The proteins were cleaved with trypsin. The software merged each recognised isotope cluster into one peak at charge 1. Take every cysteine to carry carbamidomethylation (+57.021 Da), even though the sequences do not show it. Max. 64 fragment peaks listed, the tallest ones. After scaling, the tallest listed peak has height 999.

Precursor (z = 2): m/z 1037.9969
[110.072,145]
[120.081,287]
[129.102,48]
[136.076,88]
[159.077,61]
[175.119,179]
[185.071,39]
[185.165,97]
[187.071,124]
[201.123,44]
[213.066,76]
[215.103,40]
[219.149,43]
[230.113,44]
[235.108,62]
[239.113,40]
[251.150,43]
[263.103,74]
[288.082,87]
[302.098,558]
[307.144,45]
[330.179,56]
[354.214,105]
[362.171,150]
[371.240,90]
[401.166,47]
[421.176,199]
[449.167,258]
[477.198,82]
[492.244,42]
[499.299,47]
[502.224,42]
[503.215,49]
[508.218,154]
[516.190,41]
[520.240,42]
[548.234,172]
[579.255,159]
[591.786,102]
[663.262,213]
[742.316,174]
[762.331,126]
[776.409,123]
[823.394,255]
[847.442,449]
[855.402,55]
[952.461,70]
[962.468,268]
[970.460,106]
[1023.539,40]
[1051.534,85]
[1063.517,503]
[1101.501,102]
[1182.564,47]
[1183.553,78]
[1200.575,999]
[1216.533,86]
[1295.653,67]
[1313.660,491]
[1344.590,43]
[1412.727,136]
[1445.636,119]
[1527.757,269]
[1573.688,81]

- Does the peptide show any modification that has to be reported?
  Modifications to report: none.

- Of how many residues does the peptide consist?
  Length: 20 residues.

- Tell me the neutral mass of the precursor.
  The m/z less the proton mass (1.00728), all multiplied by 2, is 2073.979 Da.

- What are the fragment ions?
  175.119 is y(1) +R, 371.240 is y(3) +PV, 499.299 is y(5) +GA, 776.409 is y(8) +GGY, 847.442 is y(9) +A, 962.468 is y(10) +D, 1063.517 is y(11) +T, 1200.575 is y(12) +H, 1313.660 is y(13) +I, 1412.727 is y(14) +V, 1527.757 is y(15) +D, 187.071 is b(2) +DA, 302.098 is b(3) +D, 449.167 is b(4) +F, 548.234 is b(5) +V, 663.262 is b(6) +D, 762.331 is b(7) +V, 354.214 is y(3)-NH3, 1182.564 is y(12)-H2O, 1183.553 is y(12)-NH3, 591.786 is y(12)-H2O 2+, 1295.653 is y(13)-H2O, 159.077 is a(2), 520.240 is a(5), 215.103 is int(VD), 235.108 is int(DF-CO), 239.113 is int(HT), 251.150 is int(IH), 263.103 is int(DF), 362.171 is int(DFV), 477.198 is int(DFVD), 110.072 is immonium H, 120.081 is immonium F, 136.076 is immonium Y

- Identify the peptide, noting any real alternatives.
  DADFVDVIHTDAGGYGAPVR
Estimated probability: 99%

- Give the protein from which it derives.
  Inactive pancreatic lipase-related protein 1 isoform X1 (LOC118265351, A0A9R0CZ08, Spodoptera frugiperda), residues 206 to 225; it is shared, with other genes numbering 1.

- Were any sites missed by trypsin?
  The peptide contains none.